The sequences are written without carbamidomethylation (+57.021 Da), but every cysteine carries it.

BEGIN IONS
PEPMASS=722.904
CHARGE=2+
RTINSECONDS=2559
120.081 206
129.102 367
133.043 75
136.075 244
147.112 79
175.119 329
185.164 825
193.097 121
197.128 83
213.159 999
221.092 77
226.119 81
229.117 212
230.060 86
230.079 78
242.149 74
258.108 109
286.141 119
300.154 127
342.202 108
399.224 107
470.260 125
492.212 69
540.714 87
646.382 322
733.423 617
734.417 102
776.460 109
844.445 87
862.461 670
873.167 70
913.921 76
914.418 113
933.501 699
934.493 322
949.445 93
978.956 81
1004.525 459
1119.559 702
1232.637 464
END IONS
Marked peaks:
m/z 175.119: y1
m/z 646.382: y6
m/z 733.423: y7
m/z 862.461: y8
m/z 933.501: y9
m/z 1004.525: y10
m/z 1119.559: y11
m/z 1232.637: y12
m/z 213.159: b2
m/z 844.445: y8-H2O
m/z 185.164: a2
m/z 229.117: internal ID
m/z 258.108: internal DAA
m/z 300.154: internal IDA
m/z 342.202: internal LID
Candidate: VLIDAAESGSTLLR
Est. probability: 99%
Not ruled out: n/a
Modifications: none
Matched intensity: 69%
Organism: Toxoplasma gondii
Residues the ladder does not order: V1-L2, G9-L13

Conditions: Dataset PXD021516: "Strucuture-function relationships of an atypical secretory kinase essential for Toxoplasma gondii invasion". This one is from Toxoplasma gondii GT1. The peptides come from proteins digested with trypsin. The experiment used Q Exactive Plus as its mass spectrometer.